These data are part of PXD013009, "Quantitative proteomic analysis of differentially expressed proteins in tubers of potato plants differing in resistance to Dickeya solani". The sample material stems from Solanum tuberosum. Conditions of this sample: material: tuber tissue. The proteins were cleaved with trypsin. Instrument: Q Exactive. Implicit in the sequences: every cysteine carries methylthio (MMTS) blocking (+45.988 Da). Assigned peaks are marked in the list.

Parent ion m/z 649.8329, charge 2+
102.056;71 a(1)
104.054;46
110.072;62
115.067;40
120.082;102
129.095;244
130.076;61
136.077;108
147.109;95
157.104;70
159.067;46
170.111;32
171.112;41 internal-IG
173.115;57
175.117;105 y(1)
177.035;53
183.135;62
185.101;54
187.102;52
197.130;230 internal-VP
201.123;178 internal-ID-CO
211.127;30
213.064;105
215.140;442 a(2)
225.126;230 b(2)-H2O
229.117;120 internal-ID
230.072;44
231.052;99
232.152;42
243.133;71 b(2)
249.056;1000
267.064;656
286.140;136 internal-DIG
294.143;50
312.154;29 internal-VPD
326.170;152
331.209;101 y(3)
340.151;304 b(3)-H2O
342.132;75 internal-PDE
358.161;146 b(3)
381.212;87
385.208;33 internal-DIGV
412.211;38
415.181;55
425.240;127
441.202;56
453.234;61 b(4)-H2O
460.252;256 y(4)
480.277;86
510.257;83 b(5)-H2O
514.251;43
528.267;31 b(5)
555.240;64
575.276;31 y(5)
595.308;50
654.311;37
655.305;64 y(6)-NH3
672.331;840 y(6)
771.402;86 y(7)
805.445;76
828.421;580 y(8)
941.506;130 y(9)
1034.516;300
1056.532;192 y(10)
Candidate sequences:
1. EIDIGVPDEVGR: 99%
Modifications: none | Theoretical neutral mass: 1297.6514 Da | Share of listed intensity explained: 52% | Bond coverage: 9 of 11 | Observed mass: 1297.651 Da | Order not shown by the fragments: E1-I2, V10-G11